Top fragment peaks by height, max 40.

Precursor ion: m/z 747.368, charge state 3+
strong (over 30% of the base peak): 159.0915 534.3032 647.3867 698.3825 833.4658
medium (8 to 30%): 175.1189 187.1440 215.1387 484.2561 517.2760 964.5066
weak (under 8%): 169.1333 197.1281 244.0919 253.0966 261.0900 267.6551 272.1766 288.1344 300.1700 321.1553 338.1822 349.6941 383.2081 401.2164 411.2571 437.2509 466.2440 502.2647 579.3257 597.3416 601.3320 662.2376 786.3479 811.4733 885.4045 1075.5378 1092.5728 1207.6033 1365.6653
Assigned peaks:
m/z 175.1189: y1
m/z 338.1822: y2
m/z 437.2509: y3
m/z 534.3032: y4
m/z 267.6551: y4++
m/z 647.3867: y5
m/z 833.4658: y6
m/z 964.5066: y7
m/z 1092.5728: y8
m/z 1365.6653: y11
m/z 215.1387: b2
m/z 401.2164: b3
m/z 502.2647: b4
m/z 321.1553: y2-NH3
m/z 517.2760: y4-NH3
m/z 1075.5378: y8-NH3
m/z 197.1281: b2-H2O
m/z 383.2081: b3-H2O
m/z 484.2561: b4-H2O
m/z 597.3416: b5-H2O
m/z 187.1440: a2
m/z 244.0919: int DQ
m/z 261.0900: int ME
m/z 272.1766: int LW-CO
m/z 288.1344: int WT
m/z 300.1700: int LW
m/z 159.0915: immonium W
Top hit: TLWTIMEGTDQMWLPVYR (0.99)
Molecular formula: C103H154N24O28S2; Explained intensity: 84%; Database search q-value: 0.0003; Source protein: Phosphoglycerate mutase (LOC100194644, B5DGT9); Organism: Salmo salar; Stretches of unproven order: T1-L2, I5-E7, G8-D10

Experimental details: Material from Salmo salar was analysed. Proteolysis: trypsin. The instrument in this experiment was Q Exactive.